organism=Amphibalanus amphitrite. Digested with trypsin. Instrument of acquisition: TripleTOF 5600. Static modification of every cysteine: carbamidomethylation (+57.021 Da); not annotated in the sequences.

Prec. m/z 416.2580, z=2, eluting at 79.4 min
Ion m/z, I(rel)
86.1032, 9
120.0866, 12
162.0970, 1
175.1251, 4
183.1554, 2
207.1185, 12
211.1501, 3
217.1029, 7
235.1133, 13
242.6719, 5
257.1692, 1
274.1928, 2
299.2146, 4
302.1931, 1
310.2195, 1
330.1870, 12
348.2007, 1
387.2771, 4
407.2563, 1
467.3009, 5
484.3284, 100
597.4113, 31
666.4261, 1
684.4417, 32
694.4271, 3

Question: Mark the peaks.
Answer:
175.1251	y1+
274.1928	y2+
387.2771	y3+
484.3284	y4+
242.6719	y4++
597.4113	y5+
299.2146	y5++
684.4417	y6+
235.1133	b2+
348.2007	b3+
257.1692	y2-NH3+
467.3009	y4-NH3+
666.4261	y6-H2O+
217.1029	b2-H2O+
330.1870	b3-H2O+
120.0866	a1+
207.1185	a2+
407.2563	precursor-H2O++
183.1554	internal LP-CO
211.1501	internal LP
310.2195	internal PLV

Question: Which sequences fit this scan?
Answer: {"FSLPLVR": "99%"}

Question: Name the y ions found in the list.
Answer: y1, y2, y3, y4, y5 and y6.

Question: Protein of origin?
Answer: TEP1-F (Mug2_1, A0A6A4VBF0), residues 373 to 379; the same sequence is also encoded elsewhere (other genes: 1).

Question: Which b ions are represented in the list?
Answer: b2 and b3.

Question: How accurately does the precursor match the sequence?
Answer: m/z (calc) = 416.2580; error = 0.0 ppm.